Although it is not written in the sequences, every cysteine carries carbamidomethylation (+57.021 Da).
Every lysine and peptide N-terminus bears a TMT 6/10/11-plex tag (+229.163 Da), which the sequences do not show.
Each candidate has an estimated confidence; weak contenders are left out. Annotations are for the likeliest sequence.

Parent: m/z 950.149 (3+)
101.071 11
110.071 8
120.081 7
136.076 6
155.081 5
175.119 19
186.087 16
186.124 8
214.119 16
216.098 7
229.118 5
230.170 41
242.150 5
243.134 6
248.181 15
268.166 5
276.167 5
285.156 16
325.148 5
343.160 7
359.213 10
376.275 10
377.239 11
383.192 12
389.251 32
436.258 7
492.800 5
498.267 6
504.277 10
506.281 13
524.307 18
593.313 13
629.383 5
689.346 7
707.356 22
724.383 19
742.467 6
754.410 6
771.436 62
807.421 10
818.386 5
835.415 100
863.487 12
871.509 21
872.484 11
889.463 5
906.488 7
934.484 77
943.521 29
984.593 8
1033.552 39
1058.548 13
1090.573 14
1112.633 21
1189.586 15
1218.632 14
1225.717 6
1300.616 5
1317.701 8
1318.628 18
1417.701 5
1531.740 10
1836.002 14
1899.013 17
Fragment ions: Imm-Q = 101.071 | Imm-F = 120.081 | internal-PG = 155.081 | y1 = 175.119 | internal-GQ = 186.087 | y3-H2O²⁺ = 186.124 | internal-VN = 214.119 | internal-VE = 229.118 | whole tag = 230.170 | internal-PGI = 268.166 | y2 = 276.167 | internal-VGQ = 285.156 | internal-NVE-H2O = 325.148 | internal-NVE = 343.160 | b1 = 359.213 | internal-PGID = 383.192 | y3 = 389.251 | y4 = 504.277 | b2 = 506.281 | b3 = 593.313 | b4-H2O = 689.346 | b4 = 707.356 | y7-NH3 = 754.410 | y7 = 771.436 | a5 = 807.421 | b5-NH3 = 818.386 | b5 = 835.415 | y8 = 872.484 | a6 = 906.488 | b6 = 934.484 | y9 = 943.521 | b7 = 1033.552 | y10 = 1058.548 | b8 = 1090.573 | y11 = 1189.586 | b9 = 1218.632 | y12-H2O = 1300.616 | b10 = 1317.701 | y12 = 1318.628 | y13 = 1417.701 | y14 = 1531.740
Candidates: {"EFSNQVVGQVNVEMDATPGIDLTR": "confident"}
Modifications: only the fixed ones | Molecular formula: C119[13C]4H199N32[15N]O42S | Calculated monoisotopic mass: 2847.4276 Da | Protein's organism: Homo sapiens | Neutral mass: 2847.425 Da

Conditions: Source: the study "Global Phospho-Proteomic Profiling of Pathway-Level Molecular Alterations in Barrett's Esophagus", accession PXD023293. Source species: Homo sapiens. Conditions of this sample: material: esophageal biopsy; multiplexed: Barrett's esophagus, paired adjacent normal and non-Barrett's control biopsies. Protease: trypsin. The mass spectrometer used for acquisition was Q Exactive HF-X. Charge deconvolution was applied to those fragments whose charge was readable.